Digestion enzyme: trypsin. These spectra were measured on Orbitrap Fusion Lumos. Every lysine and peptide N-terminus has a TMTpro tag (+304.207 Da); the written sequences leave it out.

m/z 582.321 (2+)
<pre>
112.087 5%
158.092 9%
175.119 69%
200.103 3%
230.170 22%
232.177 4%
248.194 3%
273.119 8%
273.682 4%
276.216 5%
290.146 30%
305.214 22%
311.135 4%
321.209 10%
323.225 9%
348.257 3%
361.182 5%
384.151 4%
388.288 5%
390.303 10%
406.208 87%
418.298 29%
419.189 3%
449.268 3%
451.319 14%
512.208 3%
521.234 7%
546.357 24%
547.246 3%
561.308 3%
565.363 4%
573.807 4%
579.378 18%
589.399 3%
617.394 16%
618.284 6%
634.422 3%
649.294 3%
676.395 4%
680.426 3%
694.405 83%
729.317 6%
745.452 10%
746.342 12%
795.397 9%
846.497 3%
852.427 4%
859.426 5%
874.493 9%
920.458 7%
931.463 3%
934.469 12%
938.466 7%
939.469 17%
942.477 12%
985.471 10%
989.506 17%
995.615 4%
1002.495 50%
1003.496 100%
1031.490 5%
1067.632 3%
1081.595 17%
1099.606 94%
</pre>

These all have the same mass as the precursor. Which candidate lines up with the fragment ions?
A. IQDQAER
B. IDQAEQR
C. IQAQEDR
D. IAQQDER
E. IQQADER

IQAQEDR, choice C.

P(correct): 99%
Ions assigned:
112.087 → imm. R-NH3
158.092 → y1-NH3
175.119 → y1
273.119 → y2-NH3
290.146 → y2
305.214 → whole tag
390.303 → a1
418.298 → b1
419.189 → y3
546.357 → b2
547.246 → y4
573.807 → precursor-NH3 2+
589.399 → a3
617.394 → b3
618.284 → y5
729.317 → y6-NH3
745.452 → b4
746.342 → y6
846.497 → a5
874.493 → b5